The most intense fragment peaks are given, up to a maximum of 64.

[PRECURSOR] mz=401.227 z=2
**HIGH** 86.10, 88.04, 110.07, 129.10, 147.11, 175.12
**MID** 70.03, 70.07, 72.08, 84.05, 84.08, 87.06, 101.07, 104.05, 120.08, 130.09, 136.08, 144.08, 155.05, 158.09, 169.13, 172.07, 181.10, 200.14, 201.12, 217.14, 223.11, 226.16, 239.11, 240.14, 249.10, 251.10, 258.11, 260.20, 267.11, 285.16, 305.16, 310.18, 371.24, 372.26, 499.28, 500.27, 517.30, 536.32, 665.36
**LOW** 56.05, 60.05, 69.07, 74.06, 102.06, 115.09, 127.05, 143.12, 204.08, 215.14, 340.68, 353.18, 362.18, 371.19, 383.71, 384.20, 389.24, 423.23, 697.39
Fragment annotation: y1 = 147.11, y2 = 260.20, y3 = 389.24, y4 = 517.30, b2 = 172.07, b3 = 285.16, y1-H2O = 129.10, y1-NH3 = 130.09, y4-H2O = 499.28, y4-NH3 = 500.27, b2-NH3 = 155.05, a1 = 87.06, a2 = 144.08, E-H2O immonium = 84.05, K-NH3 immonium = 84.08, L/I immonium = 86.10, Q immonium = 101.07, E immonium = 102.06
Matches:
* NGIQEIK - firm
Formula: C34H60N10O12 | Monoisotopic mass: 800.4392 Da | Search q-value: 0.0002 | Precursor neutral mass: 800.439 Da | Order taken from the database: N1-G2

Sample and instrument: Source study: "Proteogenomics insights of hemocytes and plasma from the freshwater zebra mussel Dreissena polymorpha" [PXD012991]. Sample origin: Dreissena polymorpha. Digestion: trypsin. Measured on Q Exactive.